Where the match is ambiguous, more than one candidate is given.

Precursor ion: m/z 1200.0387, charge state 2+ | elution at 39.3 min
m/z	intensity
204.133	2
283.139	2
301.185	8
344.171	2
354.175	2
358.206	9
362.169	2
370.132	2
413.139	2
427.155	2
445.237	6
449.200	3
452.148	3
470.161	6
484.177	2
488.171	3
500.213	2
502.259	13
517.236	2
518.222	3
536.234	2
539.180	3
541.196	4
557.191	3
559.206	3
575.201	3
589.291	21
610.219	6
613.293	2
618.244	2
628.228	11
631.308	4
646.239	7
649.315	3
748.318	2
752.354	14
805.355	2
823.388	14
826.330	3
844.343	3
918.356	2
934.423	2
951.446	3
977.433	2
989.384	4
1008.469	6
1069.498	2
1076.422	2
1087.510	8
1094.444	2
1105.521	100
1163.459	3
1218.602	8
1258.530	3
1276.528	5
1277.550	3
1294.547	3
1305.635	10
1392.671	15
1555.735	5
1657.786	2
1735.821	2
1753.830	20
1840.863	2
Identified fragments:
- 204.133: y2
- 283.139: int. PGQ
- 301.185: y3
- 354.175: int. PGQA
- 358.206: y4
- 362.169: int. PTY
- 370.132: b5-H2O
- 427.155: b6-H2O
- 445.237: y5
- 449.200: int. SPTY
- 484.177: b7-H2O
- 502.259: y6
- 517.236: int. PGQAY
- 536.234: int. PTYSS
- 541.196: b8-H2O
- 559.206: b8
- 589.291: y7
- 618.244: a9
- 628.228: b9-H2O
- 646.239: b9
- 649.315: int. PTYSSL
- 752.354: y8
- 823.388: y9
- 826.330: b11-H2O
- 844.343: b11
- 934.423: y10-NH3
- 951.446: y10
- 989.384: b12-H2O
- 1008.469: y11
- 1076.422: b13-H2O
- 1087.510: y12-H2O
- 1105.521: y12
- 1163.459: b14-H2O
- 1218.602: y13
- 1276.528: b15-H2O
- 1294.547: b15
- 1305.635: y14
- 1392.671: y15
- 1555.735: y16
- 1735.821: y18-H2O
- 1753.830: y18
- 1840.863: y19
Putative peptide: ASN(+0.98)GGGGGSPTYSSLPGQAYSGSGPGK [90%]
Modifications: deamidation on N3
Chemical formula: C100H151N29O40
Error: -1.9 ppm
Bond coverage: 17 of 26
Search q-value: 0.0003
Organism: Phaeodactylum tricornutum
Precursor neutral mass: 2398.063 Da

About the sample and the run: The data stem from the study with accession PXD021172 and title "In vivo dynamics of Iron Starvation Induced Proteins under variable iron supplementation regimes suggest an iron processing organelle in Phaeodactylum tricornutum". Taxonomy: Phaeodactylum tricornutum. Conditions of this sample: material: cells. The sample was digested using trypsin. Source instrument: Q Exactive Plus.